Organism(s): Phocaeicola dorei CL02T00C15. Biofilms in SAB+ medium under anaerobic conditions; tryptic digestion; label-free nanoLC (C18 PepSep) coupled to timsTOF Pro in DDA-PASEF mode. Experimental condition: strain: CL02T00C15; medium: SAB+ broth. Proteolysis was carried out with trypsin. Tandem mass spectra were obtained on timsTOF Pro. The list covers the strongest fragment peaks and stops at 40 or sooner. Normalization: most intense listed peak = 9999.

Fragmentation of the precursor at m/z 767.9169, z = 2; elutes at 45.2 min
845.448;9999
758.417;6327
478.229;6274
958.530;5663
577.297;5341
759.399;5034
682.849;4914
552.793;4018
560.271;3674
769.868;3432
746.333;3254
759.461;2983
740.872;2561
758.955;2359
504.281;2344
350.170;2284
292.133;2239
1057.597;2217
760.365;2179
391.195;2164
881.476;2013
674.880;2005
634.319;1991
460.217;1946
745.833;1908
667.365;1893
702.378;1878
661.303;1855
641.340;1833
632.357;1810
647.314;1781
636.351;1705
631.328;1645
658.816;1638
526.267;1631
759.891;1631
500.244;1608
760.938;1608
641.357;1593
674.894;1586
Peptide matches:
#1 SVYQVISGGNELIR: fairly confident
Calculated monoisotopic mass: 1533.8151 Da
Matched intensity: 46%
Bond coverage: 5 of 13
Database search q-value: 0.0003
Protein match: Energy-dependent translational throttle protein EttA (ettA, A0A5C6KLW0)
Location: 411-424
Species: Phocaeicola dorei
Observed mass: 1533.819 Da
Residues whose order the peaks leave open: S1-Y3, G8-R14
Fragment assignments: y8 (845.448), y7 (758.417), b4 (478.229), y9 (958.530), b5 (577.297), precursor-NH3++ (759.399), b5-NH3 (560.271), int YQVI (504.281), b3 (350.170), y10 (1057.597), int VYQ (391.195), b4-H2O (460.217)